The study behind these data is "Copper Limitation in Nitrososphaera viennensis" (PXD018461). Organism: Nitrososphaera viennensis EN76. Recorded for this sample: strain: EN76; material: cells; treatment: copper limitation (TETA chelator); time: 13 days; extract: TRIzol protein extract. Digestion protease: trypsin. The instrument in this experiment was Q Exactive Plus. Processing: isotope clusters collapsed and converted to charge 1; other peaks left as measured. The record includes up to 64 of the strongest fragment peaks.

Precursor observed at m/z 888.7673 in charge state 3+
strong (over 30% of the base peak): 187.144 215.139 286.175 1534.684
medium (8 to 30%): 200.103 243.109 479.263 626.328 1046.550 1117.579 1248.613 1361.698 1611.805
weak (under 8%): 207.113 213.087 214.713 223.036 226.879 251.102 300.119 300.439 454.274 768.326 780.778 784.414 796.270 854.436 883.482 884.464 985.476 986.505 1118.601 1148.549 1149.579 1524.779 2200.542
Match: TLAYSGEVTMSYLMAYVMQAHGIK 0.90
Mods: none; Elemental formula: C119H186N28O35S3; Calculated mass: 2663.2798 Da; Matched intensity: 66%; Bond coverage: 11 of 23; From protein: Putative aspartokinase (NVIE_021110, A0A060HLL3); Protein positions: 131-154; Measured neutral mass: 2663.280 Da; Residues whose order the peaks leave open: T1-L2, Y4-M10, M18-A20, H21-K24
Assigned peaks:
* 187.14 = a2
* 215.14 = b2
* 286.18 = b3
* 1117.58 = y10
* 1611.81 = y14
* 1361.70 = y12
* 1248.61 = y11
* 200.10 = internal QA
* 1046.55 = y9
* 454.27 = y4
* 251.10 = internal YS
* 1524.78 = y13
* 784.41 = y7
* 883.48 = y8